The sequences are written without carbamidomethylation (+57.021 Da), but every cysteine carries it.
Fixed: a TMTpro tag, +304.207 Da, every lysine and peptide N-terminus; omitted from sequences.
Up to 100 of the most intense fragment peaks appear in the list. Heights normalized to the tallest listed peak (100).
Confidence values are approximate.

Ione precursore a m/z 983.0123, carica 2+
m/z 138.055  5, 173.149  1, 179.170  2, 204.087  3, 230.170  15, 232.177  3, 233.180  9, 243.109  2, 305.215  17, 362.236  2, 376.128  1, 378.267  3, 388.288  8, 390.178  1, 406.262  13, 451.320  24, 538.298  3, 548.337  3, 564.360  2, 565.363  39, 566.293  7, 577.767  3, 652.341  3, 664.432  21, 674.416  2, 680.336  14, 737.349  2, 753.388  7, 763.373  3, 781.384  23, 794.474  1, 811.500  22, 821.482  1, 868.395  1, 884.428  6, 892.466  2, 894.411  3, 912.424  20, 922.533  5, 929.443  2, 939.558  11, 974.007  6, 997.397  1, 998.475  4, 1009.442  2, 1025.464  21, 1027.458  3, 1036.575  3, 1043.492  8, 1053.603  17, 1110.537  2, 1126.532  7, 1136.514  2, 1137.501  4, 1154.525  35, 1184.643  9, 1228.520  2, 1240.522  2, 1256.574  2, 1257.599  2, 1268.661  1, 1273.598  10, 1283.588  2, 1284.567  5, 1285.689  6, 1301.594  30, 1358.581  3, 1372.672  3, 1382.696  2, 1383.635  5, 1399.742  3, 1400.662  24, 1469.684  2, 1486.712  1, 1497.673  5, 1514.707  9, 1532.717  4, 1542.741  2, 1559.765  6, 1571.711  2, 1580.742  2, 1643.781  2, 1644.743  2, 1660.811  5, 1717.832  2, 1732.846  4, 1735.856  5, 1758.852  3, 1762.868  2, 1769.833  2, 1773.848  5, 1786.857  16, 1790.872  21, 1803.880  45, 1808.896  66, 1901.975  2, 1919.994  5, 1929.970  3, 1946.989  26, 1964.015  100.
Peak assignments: 565.363 y2; 1154.525 b7; 1301.594 b8; 451.320 y1; 1400.662 b9; 781.384 b4; 811.500 y4; 664.432 y3; 912.424 b5; 305.215 tag ion; 1053.603 y6; 680.336 b3; 406.262 b1; 939.558 y5; 1273.598 a8; 1184.643 y7; 1514.707 b10; 753.388 a4; 1126.532 a7; 566.293 b2; 1285.689 y8; 974.007 precursor-H2O 2+; 884.428 a5; 1559.765 y10; 1497.673 b10-NH3; 1284.567 b8-NH3; 1383.635 b9-NH3; 922.533 y5-NH3; 1137.501 b7-NH3; 1036.575 y6-NH3; 1372.672 a9; 1399.742 y9; 548.337 y2-NH3; 763.373 b4-H2O; 652.341 a3; 378.267 a1; 538.298 a2; 894.411 b5-H2O; 1542.741 y10-NH3; 1009.442 b6-NH3; 1136.514 b7-H2O; 243.109 int. NQ; 1382.696 y9-NH3; 1283.588 b8-H2O; 376.128 int. CNT; 1268.661 y8-NH3; 794.474 y4-NH3; 390.178 int. NQF; 1486.712 a10
Best match: TCNTMNQFVNK
Probability: 99%
Calculated mass: 1964.0105 Da
Precursor mass error: -0.2 ppm
Explained intensity: 51%
Observed mass: 1964.010 Da
Residues whose order the peaks leave open: none

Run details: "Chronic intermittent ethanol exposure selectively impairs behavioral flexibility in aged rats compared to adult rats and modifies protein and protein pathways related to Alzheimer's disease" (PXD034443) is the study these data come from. Sample origin: Rattus norvegicus. Recorded for this sample: material: hippocampus; time: young adult (8 weeks old at start); tmt mix: ethanol gavage and water gavage rats; fraction: 9. Protein digestion was performed with trypsin. The instrument in this experiment was Q Exactive HF.